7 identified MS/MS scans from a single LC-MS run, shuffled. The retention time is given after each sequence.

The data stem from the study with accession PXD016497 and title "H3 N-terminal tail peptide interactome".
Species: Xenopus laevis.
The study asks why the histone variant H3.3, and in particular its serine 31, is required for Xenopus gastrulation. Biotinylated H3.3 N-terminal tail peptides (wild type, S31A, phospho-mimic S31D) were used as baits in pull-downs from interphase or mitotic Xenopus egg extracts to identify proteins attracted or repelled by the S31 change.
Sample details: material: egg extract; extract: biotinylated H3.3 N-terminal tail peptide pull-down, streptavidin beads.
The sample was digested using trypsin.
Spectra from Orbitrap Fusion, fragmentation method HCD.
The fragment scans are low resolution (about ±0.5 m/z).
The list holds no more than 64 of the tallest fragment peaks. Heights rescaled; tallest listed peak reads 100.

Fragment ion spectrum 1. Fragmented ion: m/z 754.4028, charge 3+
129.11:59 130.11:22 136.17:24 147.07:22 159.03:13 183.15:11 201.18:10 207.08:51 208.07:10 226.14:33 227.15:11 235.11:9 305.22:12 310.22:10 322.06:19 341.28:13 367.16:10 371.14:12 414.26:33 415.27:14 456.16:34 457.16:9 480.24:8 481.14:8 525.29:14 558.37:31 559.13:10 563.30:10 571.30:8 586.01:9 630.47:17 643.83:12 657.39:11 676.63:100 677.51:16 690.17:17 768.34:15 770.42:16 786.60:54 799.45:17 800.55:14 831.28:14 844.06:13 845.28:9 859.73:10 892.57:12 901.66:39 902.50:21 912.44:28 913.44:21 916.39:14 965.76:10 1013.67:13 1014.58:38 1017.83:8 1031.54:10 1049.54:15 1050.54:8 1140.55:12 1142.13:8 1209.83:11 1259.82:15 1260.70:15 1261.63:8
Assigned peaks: 147.07: y_1 +K; 310.22: y_2 +Y; 367.16: y_3 +G; 480.24: y_4 +L; 799.45: y_7 +TAF; 912.44: y_8 +L; 1049.54: y_9 +H; 1259.82: y_11 +PI; 630.47: y_11 2+; 786.60: y_14 2+ +PSK; 844.06: y_15 2+ +D; 901.66: y_16 2+ +D; 965.76: y_17 2+ +K; 676.63: y_18 3+ +P; 235.11: b_2 +SF; 690.17: b_6; 129.11: y_1-H2O; 1031.54: y_9-H2O; 892.57: y_16-H2O 2+; 207.08: a_2; 136.17: Y immonium; 913.44: y_8 isotope; 1050.54: y_9 isotope
Best candidate: SFPKDDPSKPIHLTAFLGYK, probability 99%
RT: 53.6 min

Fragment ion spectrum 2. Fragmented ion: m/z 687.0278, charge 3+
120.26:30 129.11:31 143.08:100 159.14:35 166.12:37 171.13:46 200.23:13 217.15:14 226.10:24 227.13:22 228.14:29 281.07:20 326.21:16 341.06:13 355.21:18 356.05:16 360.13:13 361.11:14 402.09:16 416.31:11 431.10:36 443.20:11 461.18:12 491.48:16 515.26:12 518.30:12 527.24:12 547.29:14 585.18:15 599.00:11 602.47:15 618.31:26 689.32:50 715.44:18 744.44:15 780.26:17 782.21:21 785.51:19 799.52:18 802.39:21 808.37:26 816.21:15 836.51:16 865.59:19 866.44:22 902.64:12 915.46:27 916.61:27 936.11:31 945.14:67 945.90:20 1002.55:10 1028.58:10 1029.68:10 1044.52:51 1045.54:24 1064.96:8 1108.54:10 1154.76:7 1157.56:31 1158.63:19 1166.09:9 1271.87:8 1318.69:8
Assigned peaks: 618.31: y_5; 689.32: y_6 +A; 802.39: y_7 +L; 915.46: y_8 +I; 1044.52: y_9 +E; 1157.56: y_10 +I; 808.37: y_14 2+; 866.44: y_15 2+ +D; 916.61: y_16 2+ +T; 945.14: y_17 2+ +G; 171.13: b_2 +GL; 228.14: b_3 +G; 129.11: y_1-H2O; 799.52: y_14-H2O 2+; 936.11: y_17-H2O 2+; 143.08: a_2; 1045.54: y_9 isotope; 1158.63: y_10 isotope
Best candidate: GLGTDEDTLIEILASRNNK, probability 99%
RT: 79.2 min

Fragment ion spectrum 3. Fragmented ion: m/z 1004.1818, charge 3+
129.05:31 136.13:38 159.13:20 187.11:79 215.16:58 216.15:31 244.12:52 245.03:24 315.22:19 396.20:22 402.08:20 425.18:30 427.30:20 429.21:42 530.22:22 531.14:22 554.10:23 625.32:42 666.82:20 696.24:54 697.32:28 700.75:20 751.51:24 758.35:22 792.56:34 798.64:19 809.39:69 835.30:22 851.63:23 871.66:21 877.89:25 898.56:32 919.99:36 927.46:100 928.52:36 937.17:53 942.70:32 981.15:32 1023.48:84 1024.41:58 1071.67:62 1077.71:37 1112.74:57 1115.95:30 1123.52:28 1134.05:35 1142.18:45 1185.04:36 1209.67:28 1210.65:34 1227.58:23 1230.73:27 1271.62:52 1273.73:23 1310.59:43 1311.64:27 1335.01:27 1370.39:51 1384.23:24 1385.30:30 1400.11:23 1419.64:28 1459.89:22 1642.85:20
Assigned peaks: 425.18: y_3 +FMK; 554.10: y_4 +E; 625.32: y_5 +A; 696.24: y_6 +A; 809.39: y_7 +L; 1023.48: y_9 +TL; 1209.67: y_11 +SV; 1310.59: y_12 +T; 792.56: y_15 2+ +DGT; 215.16: b_2 +TL; 429.21: b_4 +VD; 1071.67: b_10; 1271.62: b_12 +AE; 129.05: y_1-H2O; 187.11: a_2; 697.32: y_6 isotope; 1024.41: y_9 isotope; 1311.64: y_12 isotope
Best candidate: TLVDIAKSQDAEVGDGTTSVTLLAAEFMK, probability 99%
RT: 103.8 min

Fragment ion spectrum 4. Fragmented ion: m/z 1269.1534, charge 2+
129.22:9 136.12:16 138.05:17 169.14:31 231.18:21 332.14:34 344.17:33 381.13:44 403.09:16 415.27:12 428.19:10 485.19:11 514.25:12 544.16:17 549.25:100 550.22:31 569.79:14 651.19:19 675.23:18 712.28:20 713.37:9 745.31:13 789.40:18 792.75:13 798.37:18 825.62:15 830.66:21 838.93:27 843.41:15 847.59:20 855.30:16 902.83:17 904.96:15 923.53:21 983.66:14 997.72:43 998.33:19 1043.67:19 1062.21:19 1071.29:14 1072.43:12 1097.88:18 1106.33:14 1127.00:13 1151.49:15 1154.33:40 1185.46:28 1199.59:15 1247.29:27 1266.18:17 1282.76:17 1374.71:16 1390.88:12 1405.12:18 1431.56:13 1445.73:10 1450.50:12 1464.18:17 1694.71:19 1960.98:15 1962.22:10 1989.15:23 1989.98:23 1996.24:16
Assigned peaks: 381.13: y_3 +YAK; 549.25: y_5 +PA; 712.28: y_6 +Y; 843.41: y_7 +M; 997.72: y_18 2+; 1062.21: y_19 2+ +E; 1097.88: y_20 2+ +A; 1154.33: y_21 2+ +L; 231.18: b_2 +TE; 344.17: b_3 +L; 415.27: b_4 +A; 544.16: b_5 +E; 825.62: b_8 +PIA; 1989.15: b_18; 129.22: y_1-H2O; 1960.98: a_18; 798.37: b_15 2+ or y_14-H2O 2+; 1043.67: y_9 or b_19 2+; 1694.71: b_16 or y_15-H2O; 136.12: Y immonium; 550.22: y_5 isotope; 713.37: y_6 isotope; 1989.98: b_18 isotope
Best candidate: TELAEPIAVRPTSETVMYPAYAK, probability 99%
RT: 62.9 min

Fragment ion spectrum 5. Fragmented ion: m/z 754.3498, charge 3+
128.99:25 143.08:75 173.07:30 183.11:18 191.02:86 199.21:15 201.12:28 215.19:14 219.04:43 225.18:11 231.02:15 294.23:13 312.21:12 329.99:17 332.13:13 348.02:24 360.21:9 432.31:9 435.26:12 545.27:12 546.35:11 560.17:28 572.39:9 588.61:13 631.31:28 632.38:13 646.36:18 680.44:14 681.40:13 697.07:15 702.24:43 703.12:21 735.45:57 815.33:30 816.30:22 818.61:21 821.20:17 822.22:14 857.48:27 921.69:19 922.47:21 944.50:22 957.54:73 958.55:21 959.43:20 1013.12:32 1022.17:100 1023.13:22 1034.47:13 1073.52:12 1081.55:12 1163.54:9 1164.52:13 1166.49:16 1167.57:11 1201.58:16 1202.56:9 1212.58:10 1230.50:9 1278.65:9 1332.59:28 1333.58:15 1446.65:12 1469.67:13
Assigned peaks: 360.21: y_3 +RGK; 560.17: y_5 +AE; 631.31: y_6 +A; 702.24: y_7 +A; 815.33: y_8 +L; 944.50: y_9 +E; 1073.52: y_10 +E; 1201.58: y_11 +Q; 1332.59: y_12 +M; 1469.67: y_13 +H; 735.45: y_13 2+; 857.48: y_15 2+ +MI; 957.54: y_17 2+ +AE; 1022.17: y_18 2+ +E; 219.04: b_2 +SM; 348.02: b_3 +E; 128.99: y_1-H2O; 1013.12: y_18-H2O 2+; 329.99: b_3-H2O; 191.02: a_2; 632.38: y_6 isotope; 703.12: y_7 isotope; 1202.56: y_11 isotope; 1333.58: y_12 isotope
Best candidate: SMEAEMIHMQEELAAAERGK, probability 99%
RT: 62.7 min

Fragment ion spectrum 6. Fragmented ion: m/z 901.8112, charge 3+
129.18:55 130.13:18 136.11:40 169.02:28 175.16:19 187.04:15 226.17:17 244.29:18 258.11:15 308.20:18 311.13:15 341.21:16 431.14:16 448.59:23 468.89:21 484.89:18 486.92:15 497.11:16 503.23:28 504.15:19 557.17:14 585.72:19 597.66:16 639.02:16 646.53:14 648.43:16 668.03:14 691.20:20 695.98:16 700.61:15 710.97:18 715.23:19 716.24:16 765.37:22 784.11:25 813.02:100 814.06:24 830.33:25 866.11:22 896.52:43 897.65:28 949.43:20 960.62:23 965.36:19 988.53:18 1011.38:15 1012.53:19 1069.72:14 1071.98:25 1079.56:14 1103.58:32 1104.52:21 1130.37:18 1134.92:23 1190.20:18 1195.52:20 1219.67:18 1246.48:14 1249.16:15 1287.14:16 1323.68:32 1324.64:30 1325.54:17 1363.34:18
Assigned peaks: 175.16: y_1 +R; 503.23: y_4 +SQL; 715.23: y_6 +LV; 830.33: y_7 +D; 988.53: y_9 +SA; 1103.58: y_10 +D; 1323.68: y_12 +GY; 1011.38: y_19 2+; 341.21: b_3 +ALR; 896.52: b_8; 1195.52: b_11 +IAD; 691.20: b_13 2+ +NA; 765.37: b_7-H2O; 646.53: b_12-H2O 2+; 136.11: Y immonium; 897.65: b_8 isotope; 1104.52: y_10 isotope; 1324.64: y_12 isotope
Best candidate: ALRMLPTIIADNAGYDSADLVSQLR, probability 99%
RT: 91.9 min

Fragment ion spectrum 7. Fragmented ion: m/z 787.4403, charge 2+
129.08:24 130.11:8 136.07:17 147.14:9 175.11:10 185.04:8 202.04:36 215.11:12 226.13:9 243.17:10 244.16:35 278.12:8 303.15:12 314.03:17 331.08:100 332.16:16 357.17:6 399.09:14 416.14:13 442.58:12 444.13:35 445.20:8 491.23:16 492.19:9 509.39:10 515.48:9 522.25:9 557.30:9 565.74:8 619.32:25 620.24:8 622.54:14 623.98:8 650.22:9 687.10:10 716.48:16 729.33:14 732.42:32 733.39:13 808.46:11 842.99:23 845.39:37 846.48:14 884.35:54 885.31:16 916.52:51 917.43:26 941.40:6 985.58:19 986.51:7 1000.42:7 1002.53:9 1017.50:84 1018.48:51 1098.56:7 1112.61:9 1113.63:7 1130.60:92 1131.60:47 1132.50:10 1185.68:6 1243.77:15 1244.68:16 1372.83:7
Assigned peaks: 147.14: y_1 +K; 303.15: y_2 +R; 491.23: y_4 +GM; 619.32: y_5 +Q; 732.42: y_6 +I; 845.39: y_7 +I; 916.52: y_8 +A; 1017.50: y_9 +T; 509.39: y_9 2+; 1130.60: y_10 +L; 565.74: y_10 2+; 1243.77: y_11 +I; 622.54: y_11 2+; 1372.83: y_12 +E; 687.10: y_12 2+; 202.04: b_2 +SN; 331.08: b_3 +E; 444.13: b_4 +I; 557.30: b_5 +L; 729.33: b_7 +TA; 129.08: y_1-H2O; 1000.42: y_9-NH3; 185.04: b_2-NH3; 314.03: b_3-NH3; 416.14: a_4 or y_3-H2O; 1112.61: y_10-H2O or a_11; 445.20: b_4 isotope; 620.24: y_5 isotope; 733.39: y_6 isotope; 846.48: y_7 isotope; 917.43: y_8 isotope; 1018.48: y_9 isotope; 1131.60: y_10 isotope
Best candidate: SNEILTAIIQGMRK, probability 99%
RT: 73.3 min